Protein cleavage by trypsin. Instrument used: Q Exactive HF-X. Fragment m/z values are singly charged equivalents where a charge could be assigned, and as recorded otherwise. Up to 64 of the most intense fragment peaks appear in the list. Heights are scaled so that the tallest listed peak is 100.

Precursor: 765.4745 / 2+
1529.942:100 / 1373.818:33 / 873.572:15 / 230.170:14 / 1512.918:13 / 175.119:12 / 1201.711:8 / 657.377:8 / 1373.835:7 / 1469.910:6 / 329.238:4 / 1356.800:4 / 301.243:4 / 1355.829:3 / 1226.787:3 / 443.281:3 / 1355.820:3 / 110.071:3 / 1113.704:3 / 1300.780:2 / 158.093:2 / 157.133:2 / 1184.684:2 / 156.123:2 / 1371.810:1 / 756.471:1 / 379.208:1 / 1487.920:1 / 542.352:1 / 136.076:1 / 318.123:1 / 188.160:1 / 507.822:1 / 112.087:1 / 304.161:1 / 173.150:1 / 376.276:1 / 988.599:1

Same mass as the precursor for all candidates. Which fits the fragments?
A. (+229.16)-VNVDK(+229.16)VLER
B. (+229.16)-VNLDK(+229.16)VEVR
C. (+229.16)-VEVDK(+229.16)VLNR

(+229.16)-VNVDK(+229.16)VLER, option A. Ion matches (b and y): 13 for A, 5 for B and 4 for C.

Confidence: secure, 99%
Assignments: {"imm R-NH3": 112.087, "y1-NH3": 158.093, "y1": 175.119, "tag ion": 230.170, "a1": 301.243, "y2": 304.161, "b1": 329.238, "b2": 443.281, "b5 2+": 507.822, "b3": 542.352, "b4": 657.377, "p-H2O 2+": 756.471, "y5": 873.572, "y6": 988.599, "b6": 1113.704, "y8-NH3": 1184.684, "y8": 1201.711, "b7": 1226.787, "b8": 1355.829, "p": 1529.942}